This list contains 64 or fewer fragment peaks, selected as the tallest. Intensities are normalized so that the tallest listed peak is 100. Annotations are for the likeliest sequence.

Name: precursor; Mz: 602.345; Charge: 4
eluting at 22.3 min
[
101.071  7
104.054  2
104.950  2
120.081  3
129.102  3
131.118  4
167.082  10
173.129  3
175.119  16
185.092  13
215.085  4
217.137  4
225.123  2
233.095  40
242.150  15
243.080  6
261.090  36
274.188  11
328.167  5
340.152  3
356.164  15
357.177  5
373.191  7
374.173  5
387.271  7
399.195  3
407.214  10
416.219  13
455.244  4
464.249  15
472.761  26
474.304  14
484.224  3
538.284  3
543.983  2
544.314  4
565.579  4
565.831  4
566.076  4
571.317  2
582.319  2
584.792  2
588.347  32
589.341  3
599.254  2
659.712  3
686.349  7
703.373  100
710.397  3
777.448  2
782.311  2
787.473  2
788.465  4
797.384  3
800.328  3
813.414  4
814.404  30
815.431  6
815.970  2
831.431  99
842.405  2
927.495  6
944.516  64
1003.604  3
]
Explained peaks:
y1: 175.119
imm Q: 101.071
y20(4+) isotope: 565.831
y20(4+) 2nd isotope: 566.076
y14(3+) isotope: 544.314
a2: 217.137
y20(4+): 565.579
imm F: 120.081
y12(2+): 710.397
y17(3+): 659.712
y14(3+): 543.983
y9(2+): 582.319
b7: 777.448
First choice: FPGKPLHPIAGKPLVQHVWER (90%)
Molecular formula: C115H176N32O25 | Theoretical neutral mass: 2405.3484 Da | Backbone bonds with an ion: 6 of 20 | Taxon: Akkermansia muciniphila
Probable second peptide in the scan: EMLQDNSLVR/2 at m/z 602.80, with b2 261.090, y2 274.188, b3 374.173, y3 387.271, y4 474.304, y5 588.347, y6 703.373, y7 831.431, y8 944.516

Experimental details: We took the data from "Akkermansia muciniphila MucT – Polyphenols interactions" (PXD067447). The sample was sourced from Akkermansia muciniphila ATCC BAA-835. Sample conditions: strain: MucT (ATCC BAA-835); material: cells; medium: basal medium; treatment: vehicle control; time: 12 h. Digestion enzyme: trypsin. Which instrument and fragmentation? Orbitrap Exploris 480 and HCD.